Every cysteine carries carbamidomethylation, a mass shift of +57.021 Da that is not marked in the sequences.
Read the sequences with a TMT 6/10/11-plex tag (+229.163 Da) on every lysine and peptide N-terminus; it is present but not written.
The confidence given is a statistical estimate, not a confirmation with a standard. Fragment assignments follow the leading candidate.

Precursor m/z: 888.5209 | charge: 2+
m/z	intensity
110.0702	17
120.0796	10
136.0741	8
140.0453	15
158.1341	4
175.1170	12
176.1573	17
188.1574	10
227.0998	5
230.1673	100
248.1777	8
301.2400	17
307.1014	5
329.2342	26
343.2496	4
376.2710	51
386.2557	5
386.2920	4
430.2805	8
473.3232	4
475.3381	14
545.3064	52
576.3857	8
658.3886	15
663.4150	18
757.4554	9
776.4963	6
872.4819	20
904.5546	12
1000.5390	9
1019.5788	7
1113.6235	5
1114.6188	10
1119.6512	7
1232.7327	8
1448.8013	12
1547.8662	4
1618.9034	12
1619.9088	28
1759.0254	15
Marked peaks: y1 376.2710, y2 475.3381, y3 576.3857, y4 663.4150, y5 776.4963, y6 904.5546, y7 1019.5788, b1 329.2342, b2 430.2805, b3 545.3064, b4 658.3886, b5 757.4554, b6 872.4819, b7 1000.5390, b8 1113.6235, a1 301.2400, tag ion 230.1673
What it could be:
* VTDIVDQISTVK - 99%
Chemical formula: C73[13C]8H140N16[15N]2O25
Calculated monoisotopic mass: 1775.0446 Da
Precursor mass error: -9.8 ppm
Explained intensity: 63%
Cleavages seen: 11 of 11
Source protein: Coactosin-like protein (NEMVEDRAFT_v1g199483, A7RMX1)
Organism: Nematostella vectensis
Order not fixed by the main ion series: none

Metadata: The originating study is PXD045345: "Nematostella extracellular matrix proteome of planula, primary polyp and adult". In terms of species, the sample is from Nematostella vectensis. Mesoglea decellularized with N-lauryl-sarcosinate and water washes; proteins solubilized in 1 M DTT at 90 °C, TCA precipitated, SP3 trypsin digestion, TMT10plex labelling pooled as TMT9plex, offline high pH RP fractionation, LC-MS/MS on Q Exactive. Conditions of this sample: material: decellularized mesoglea (extracellular matrix). The digest was prepared with trypsin. Instrument of acquisition: Q Exactive.